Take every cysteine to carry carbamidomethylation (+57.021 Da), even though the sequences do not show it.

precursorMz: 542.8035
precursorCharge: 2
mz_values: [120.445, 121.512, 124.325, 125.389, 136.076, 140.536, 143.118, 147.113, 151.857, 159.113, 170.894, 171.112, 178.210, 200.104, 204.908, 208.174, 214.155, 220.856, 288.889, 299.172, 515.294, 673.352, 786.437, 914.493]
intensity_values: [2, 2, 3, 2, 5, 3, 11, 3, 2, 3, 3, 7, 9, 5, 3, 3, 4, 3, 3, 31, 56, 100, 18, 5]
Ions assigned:
m/z 143.118: a2
m/z 147.113: y1
m/z 171.112: b2
m/z 200.104: int AQ
m/z 299.172: b3
m/z 673.352: y7
m/z 786.437: y8
m/z 914.493: y9
Peptide call: VAQLPAASAEK
Assignment confidence: 90%
Chemical formula: C47H81N13O16
Calculated mass: 1083.5924 Da
Error: +0.0 ppm
Share of listed intensity explained: 63%
Bond coverage: 4 of 10
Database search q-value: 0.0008
Protein match: Lysine--tRNA ligase (LOC113493447, A0A7E5VG71)
Measured neutral mass: 1083.592 Da
Order not fixed by the main ion series: V1-A2, P5-E10

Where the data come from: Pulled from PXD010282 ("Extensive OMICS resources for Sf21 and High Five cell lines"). Species listed for the study: Spodoptera frugiperda and Trichoplusia ni. Sample details: strain: High Five; material: cells; extract: tryptic peptides, high pH reversed-phase prefractionated; method: MaxQuant Andromeda peak list, HCD FTMS. The sample was digested using trypsin. Fragment m/z values are singly charged equivalents where a charge could be assigned, and as recorded otherwise.